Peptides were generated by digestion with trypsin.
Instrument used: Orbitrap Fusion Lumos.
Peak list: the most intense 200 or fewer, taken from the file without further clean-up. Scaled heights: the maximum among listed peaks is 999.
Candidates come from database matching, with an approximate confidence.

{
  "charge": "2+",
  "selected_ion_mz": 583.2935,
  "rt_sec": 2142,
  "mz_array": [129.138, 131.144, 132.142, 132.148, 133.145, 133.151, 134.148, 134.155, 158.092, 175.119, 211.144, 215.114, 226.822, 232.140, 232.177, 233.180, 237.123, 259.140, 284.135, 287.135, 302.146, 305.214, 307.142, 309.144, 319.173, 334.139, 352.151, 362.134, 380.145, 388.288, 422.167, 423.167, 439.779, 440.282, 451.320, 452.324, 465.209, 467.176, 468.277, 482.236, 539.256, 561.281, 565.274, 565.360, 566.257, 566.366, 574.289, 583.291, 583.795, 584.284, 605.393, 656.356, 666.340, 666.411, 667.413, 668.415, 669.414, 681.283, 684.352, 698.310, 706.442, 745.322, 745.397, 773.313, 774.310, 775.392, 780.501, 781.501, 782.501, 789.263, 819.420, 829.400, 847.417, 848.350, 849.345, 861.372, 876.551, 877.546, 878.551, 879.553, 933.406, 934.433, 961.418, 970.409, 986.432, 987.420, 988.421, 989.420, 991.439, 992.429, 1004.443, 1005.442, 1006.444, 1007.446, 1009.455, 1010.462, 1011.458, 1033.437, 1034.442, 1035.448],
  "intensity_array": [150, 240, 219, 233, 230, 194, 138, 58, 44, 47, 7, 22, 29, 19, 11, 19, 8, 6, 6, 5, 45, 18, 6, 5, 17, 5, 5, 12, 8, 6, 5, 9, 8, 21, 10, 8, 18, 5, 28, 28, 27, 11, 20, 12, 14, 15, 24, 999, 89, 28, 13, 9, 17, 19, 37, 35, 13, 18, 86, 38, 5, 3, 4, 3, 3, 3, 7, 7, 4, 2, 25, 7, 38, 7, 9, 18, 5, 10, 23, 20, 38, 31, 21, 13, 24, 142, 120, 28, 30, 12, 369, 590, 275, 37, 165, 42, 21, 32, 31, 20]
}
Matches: {"(tmtpro)-YDTYSGR": 0.99}
Elemental formula: C45[13C]7H77N11[15N]2O17
Theoretical neutral mass: 1164.5736 Da
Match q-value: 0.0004
Observed mass: 1164.572 Da
Annotation: reporter ion = 129.138, reporter ion = 131.144, reporter ion = 132.142, reporter ion = 132.148, reporter ion = 133.145, reporter ion = 133.151, reporter ion = 134.148, reporter ion = 134.155, y1-NH3 = 158.092, y1 = 175.119, y2-NH3 = 215.114, y2 = 232.140, y3-NH3 = 302.146, intact tag = 305.214, y3 = 319.173, int TYS-H2O = 334.139, int TYS = 352.151, int DTY-H2O = 362.134, int DTY = 380.145, a1 = 440.282, y4-NH3 = 465.209, int DTYS = 467.176, b1 = 468.277, y4 = 482.236, y5-H2O = 565.274, y5-NH3 = 566.257, parent-H2O++ = 574.289, parent++ = 583.291, parent++ isotope = 583.795, a3 = 656.356, b3-H2O = 666.340, y6-NH3 = 681.283, b3 = 684.352, y6 = 698.310, a4 = 819.420, b4-H2O = 829.400, b4 = 847.417